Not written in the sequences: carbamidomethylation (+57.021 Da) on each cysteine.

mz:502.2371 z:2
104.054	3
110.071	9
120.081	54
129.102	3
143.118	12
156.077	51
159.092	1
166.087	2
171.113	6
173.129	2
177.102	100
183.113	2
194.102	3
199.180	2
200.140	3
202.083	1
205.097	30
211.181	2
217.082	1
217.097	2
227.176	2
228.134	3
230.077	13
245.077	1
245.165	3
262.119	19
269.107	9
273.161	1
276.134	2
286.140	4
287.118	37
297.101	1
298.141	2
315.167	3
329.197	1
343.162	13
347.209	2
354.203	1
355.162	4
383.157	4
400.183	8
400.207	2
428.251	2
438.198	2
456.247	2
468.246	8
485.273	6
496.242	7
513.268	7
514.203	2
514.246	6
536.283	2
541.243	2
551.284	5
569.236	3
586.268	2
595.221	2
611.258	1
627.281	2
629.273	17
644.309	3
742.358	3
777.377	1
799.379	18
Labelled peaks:
m/z 156.08: y1
m/z 287.12: y2
m/z 400.21: y3
m/z 514.25: y4
m/z 629.27: y5
m/z 742.36: y6
m/z 799.38: y7
m/z 205.10: b2
m/z 262.12: b3
m/z 269.11: y2-H2O
m/z 611.26: y5-H2O
m/z 586.27: b6-H2O
m/z 177.10: a2
m/z 143.12: int(GL-CO)
m/z 171.11: int(GL)
m/z 200.14: int(NI-CO)
m/z 202.08: int(DN-CO)
m/z 228.13: int(NI)
m/z 230.08: int(DN)
m/z 286.14: int(GLD)
m/z 343.16: int(LDN)
m/z 400.18: int(GLDN)
m/z 456.25: int(LDNI)
m/z 104.05: imm. M
m/z 110.07: imm. H
m/z 120.08: imm. F
ID: GFGLDNIMH 0.99
Mods: none
Formula: C44H66N12O13S
Precursor error: +0.3 ppm
Explained intensity: 81%
Protein match: Delta(12) fatty acid desaturase fat-2 (fat-2, G5EGA5)
Residues: 281-289
Measured neutral mass: 1002.460 Da
Residues the ladder does not order: G1-F2

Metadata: Species sampled: Caenorhabditis elegans. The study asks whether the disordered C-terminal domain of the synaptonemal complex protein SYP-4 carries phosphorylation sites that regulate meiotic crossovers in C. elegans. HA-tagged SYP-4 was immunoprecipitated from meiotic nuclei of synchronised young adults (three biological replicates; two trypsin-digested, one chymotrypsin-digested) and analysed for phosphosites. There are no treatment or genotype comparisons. The sample: strain: syp-4::ha(ie29); gfp::cosa-1(meIs8); genotype: HA-tagged SYP-4, GFP-tagged COSA-1; material: meiotic nuclei from germline; time: young adult (48 hours after L1); medium: peptone-enriched nematode growth medium with E. coli OP50; treatment: bait: anti-HA antibody (SYP-4::HA); extract: anti-HA immunoprecipitation, in-gel digestion. Proteolytic enzyme: chymotrypsin.